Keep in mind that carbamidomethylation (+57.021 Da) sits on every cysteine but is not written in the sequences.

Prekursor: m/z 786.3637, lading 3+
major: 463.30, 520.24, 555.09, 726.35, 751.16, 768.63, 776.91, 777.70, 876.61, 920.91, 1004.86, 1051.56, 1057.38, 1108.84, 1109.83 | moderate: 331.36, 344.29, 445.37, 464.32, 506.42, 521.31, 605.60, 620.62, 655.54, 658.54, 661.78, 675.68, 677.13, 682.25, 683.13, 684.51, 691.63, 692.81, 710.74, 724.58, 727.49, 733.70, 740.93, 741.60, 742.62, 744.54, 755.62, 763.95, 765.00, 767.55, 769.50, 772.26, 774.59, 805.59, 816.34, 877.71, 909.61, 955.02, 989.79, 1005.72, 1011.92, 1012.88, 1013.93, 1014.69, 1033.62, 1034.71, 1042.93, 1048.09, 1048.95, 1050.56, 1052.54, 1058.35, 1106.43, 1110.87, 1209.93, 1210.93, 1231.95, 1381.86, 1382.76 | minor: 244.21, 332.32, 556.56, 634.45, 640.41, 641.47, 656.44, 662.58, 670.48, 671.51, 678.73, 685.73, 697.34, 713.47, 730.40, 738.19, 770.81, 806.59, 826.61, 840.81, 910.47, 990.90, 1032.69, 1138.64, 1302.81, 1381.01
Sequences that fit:
1. APNPCWPSPCSLLAQ[Deamidated]CSVSPK | 0.25
2. APN[Deamidated]PCWPSPCSLLAQCSVSPK | 0.05
3. something else | 0.70
Observed mass: 2356.069 Da
Fragment ions (top candidate):
| m/z | ion |
|---|---|
| 244.21 | y2 |
| 331.36 | y3 |
| 677.13 | y6 |
| 724.58 | y13²⁺ |
| 816.34 | y15²⁺ |
| 909.61 | y16²⁺ |
| 989.79 | y17²⁺ |
| 726.35 | b6 |
| 740.93 | b13²⁺ |
| 920.91 | b16²⁺ |
| 1013.93 | b18²⁺ |
| 1057.38 | b19²⁺ |
| 1004.86 | b18-H2O²⁺ |
| 675.68 | y12²⁺ or b12-H2O²⁺ |
| 727.49 | b6 13C |

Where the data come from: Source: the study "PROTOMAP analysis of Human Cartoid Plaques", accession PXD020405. Organism of origin: Homo sapiens. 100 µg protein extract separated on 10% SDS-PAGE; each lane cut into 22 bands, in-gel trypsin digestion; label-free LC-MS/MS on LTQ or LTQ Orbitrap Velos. Conditions of this sample: material: carotid atherosclerotic plaque tissue; clinical group: carotid atherosclerosis; method: SDS-PAGE in-gel tryptic digest, label-free LC-MS/MS; fraction: gel band 1. Proteins were digested with trypsin. Fragmentation by CID. Fragments were measured at unit resolution, so match them within 0.5 m/z.